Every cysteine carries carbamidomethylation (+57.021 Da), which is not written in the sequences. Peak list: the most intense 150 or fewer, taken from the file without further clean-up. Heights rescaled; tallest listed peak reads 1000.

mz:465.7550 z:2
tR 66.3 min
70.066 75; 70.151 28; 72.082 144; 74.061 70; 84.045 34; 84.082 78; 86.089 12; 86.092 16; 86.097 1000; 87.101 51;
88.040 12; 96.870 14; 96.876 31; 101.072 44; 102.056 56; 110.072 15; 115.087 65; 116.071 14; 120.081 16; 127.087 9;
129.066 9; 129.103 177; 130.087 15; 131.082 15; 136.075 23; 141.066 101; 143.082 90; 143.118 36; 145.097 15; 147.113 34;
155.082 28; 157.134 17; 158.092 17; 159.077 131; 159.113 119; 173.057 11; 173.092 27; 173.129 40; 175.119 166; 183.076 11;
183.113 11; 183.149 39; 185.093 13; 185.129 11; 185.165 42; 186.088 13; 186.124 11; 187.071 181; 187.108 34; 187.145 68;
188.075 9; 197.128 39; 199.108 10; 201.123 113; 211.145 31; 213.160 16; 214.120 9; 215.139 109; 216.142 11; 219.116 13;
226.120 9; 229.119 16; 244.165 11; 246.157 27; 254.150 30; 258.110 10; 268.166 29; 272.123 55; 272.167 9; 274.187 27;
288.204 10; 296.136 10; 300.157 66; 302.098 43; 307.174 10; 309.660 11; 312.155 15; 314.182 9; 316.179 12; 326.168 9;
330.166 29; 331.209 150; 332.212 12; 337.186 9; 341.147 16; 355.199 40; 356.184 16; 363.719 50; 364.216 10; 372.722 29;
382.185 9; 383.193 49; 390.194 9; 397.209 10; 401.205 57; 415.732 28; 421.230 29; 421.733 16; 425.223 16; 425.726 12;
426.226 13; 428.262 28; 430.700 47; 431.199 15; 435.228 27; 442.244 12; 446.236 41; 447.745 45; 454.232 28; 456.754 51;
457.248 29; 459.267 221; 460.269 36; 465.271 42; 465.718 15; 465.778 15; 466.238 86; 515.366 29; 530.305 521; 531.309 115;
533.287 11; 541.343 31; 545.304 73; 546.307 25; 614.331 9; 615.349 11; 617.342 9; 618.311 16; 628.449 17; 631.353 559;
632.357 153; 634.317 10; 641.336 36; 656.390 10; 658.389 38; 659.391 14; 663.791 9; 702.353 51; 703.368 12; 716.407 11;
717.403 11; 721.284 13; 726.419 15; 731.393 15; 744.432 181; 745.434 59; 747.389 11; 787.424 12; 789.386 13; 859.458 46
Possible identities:
- ADLTAQGVR (99%)
Precursor error: +2.6 ppm
Matched intensity: 64%
Cleavages seen: 8 of 8
Precursor neutral mass: 929.495 Da
Residues the ladder does not order: none
Assignments: V immonium 72.082 | T immonium 74.061 | Q-NH3 immonium 84.045 | L/I immonium 86.097 | L/I immonium isotope 87.101 | D immonium 88.040 | Q immonium 101.072 | int(TA-CO) 145.097 | int(TA-H2O) 155.082 | y1-NH3+ 158.092 | a2+ 159.077 | int(TA) 173.092 | y1+ 175.119 | int(QG) 186.088 | b2+ 187.071 | int(LT-CO) 187.145 | b2+ isotope 188.075 | int(LT-H2O) 197.128 | int(DL-CO) 201.123 | int(LT) 215.139 | int(LT) isotope 216.142 | int(DL) 229.119 | y2+ 274.187 | b3+ 300.157 | y6-H2O++ 307.174 | int(DLT-H2O) 312.155 | y3-NH3+ 314.182 | y6++ 316.179 | int(DLT) 330.166 | y3+ 331.209 | y3+ isotope 332.212 | y7-H2O++ 363.719 | y7++ 372.722 | b4-H2O+ 383.193 | b4+ 401.205 | y8-H2O++ 421.230 | y8-H2O++ isotope 421.733 | y4-NH3+ 442.244 | b5-H2O+ 454.232 | precursor-H2O++ 456.754 | y4+ 459.267 | y4+ isotope 460.269 | y5+ 530.305 | y5+ isotope 531.309 | y6-NH3+ 614.331 | y6+ 631.353 | y6+ isotope 632.357 | y7-H2O+ 726.419 | y7+ 744.432 | y7+ isotope 745.434 | y8+ 859.458

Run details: Experimental condition: organism: Synechococcus; treatment: cyanophage infection. Protease: trypsin. These are HCD spectra acquired on Q Exactive.